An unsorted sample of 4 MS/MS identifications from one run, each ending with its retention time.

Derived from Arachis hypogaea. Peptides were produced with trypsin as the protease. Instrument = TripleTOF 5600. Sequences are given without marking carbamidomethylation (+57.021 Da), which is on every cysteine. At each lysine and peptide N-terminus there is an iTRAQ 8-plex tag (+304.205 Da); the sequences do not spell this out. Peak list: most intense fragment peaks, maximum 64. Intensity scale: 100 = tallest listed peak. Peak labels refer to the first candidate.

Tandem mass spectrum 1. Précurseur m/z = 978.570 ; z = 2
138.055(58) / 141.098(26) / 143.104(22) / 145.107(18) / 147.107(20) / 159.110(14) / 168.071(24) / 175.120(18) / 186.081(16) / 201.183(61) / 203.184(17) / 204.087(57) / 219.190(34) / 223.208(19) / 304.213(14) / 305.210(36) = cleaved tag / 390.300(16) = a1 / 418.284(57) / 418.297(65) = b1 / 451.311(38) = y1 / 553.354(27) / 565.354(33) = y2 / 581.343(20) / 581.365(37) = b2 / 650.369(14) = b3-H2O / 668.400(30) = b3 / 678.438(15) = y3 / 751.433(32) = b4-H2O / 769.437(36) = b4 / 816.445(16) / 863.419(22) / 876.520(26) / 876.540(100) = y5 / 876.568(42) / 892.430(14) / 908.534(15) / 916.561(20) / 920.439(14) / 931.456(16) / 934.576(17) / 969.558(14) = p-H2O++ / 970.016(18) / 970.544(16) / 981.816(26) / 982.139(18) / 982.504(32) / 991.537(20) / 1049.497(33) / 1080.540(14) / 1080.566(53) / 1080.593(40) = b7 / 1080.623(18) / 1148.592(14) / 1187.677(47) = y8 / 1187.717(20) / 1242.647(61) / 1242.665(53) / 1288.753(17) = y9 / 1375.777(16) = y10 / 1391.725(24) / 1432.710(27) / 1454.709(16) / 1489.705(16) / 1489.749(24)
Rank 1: IYSTPVDPTLNK
Estimated probability: 99%
RT: 19.6 min

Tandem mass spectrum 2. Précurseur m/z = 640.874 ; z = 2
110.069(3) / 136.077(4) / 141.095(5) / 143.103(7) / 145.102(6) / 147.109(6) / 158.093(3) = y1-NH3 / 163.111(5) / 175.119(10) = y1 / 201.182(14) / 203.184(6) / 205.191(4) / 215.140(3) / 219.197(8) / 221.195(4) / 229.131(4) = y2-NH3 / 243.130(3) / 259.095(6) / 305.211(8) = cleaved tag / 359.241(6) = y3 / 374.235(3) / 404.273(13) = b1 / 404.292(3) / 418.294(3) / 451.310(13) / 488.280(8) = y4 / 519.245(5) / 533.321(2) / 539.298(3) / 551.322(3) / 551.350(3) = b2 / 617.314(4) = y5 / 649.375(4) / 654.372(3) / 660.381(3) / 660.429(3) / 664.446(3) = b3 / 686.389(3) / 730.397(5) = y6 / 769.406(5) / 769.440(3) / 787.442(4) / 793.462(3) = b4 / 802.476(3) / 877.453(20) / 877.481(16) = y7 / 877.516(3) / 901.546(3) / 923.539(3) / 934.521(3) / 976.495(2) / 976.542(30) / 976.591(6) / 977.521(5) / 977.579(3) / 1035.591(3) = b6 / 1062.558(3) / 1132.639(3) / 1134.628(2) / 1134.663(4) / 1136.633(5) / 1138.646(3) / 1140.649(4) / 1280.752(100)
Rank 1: VFLEEIAR
Estimated probability: 99%
RT: 29.6 min

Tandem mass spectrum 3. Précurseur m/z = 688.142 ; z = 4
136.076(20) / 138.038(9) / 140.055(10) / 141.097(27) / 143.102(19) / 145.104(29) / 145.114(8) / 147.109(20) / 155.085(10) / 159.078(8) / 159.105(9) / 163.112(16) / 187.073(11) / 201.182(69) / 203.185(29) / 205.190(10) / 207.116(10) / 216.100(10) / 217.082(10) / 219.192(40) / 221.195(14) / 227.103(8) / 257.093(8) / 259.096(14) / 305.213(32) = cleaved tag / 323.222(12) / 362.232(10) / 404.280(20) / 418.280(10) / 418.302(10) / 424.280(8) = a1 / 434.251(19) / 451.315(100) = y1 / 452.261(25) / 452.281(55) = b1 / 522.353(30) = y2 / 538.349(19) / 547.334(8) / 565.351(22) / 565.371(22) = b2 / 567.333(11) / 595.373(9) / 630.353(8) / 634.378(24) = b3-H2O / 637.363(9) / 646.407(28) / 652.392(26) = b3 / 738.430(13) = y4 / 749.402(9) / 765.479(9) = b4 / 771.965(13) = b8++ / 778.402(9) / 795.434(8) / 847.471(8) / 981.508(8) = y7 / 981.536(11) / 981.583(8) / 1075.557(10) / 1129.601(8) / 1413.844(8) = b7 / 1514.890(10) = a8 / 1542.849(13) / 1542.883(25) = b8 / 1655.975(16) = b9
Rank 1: FLSLTDKEILGEGDTAK
Estimated probability: 99%
RT: 35.6 min

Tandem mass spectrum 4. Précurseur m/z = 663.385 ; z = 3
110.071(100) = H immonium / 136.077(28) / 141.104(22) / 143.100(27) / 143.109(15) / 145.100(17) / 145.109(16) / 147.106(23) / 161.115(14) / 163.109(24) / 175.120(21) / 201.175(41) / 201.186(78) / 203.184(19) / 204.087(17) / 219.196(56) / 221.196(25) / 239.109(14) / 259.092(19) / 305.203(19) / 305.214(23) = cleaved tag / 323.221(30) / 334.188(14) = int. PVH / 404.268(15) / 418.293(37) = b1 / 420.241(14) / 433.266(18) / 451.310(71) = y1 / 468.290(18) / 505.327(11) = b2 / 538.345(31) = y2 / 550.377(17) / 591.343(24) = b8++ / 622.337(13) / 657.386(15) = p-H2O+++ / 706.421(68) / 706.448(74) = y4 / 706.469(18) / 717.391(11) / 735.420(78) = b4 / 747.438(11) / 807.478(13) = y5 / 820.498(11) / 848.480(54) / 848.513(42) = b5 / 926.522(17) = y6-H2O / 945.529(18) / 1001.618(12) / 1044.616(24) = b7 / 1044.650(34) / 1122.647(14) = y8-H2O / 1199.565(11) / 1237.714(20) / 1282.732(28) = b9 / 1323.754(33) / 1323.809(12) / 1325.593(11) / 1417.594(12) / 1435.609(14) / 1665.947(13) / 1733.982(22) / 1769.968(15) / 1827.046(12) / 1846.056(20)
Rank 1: LSTEIPVHTPASK
Estimated probability: 99%
RT: 14.6 min